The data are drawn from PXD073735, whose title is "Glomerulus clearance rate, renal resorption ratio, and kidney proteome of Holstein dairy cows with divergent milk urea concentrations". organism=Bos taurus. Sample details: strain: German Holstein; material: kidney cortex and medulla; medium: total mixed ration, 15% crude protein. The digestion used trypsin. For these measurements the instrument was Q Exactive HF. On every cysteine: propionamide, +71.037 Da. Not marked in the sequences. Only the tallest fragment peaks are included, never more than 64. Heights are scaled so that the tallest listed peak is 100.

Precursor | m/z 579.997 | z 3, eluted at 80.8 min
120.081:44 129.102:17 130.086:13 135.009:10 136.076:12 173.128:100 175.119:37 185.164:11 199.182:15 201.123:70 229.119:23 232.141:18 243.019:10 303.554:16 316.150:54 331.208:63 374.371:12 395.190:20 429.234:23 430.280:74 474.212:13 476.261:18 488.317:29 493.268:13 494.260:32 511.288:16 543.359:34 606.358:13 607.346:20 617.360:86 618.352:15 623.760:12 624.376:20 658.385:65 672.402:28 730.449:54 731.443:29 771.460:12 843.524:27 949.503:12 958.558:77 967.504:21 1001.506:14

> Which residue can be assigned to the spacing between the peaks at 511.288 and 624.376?
The observed gap, 113.088, agrees with the residue mass of leucine or isoleucine (L/I), 113.084.

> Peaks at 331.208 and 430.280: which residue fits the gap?
Gap 99.072: valine (V), residue mass 99.068.

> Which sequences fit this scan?
QPSVVLLDDLDLVVGR, 99%

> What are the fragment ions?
{"y1+": 175.12, "y2+": 232.14, "y3+": 331.21, "b4-NH3+": 395.19, "y4+": 430.28, "b5-H2O+": 493.27, "b5-NH3+": 494.26, "b5+": 511.29, "y5+": 543.36, "b6-H2O+": 606.36, "b6-NH3+": 607.35, "b6+": 624.38, "y6+": 658.39, "y7+": 771.46, "b9-H2O+": 949.50, "b9+": 967.50}
Probably mixed in: SLDLIESLLR, charge 2, m/z 579.84; its peaks: b2+ 201.12, b3+ 316.15, b4+ 429.23, y4+ 488.32, y5+ 617.36, y6+ 730.45, y7+ 843.52, y8+ 958.56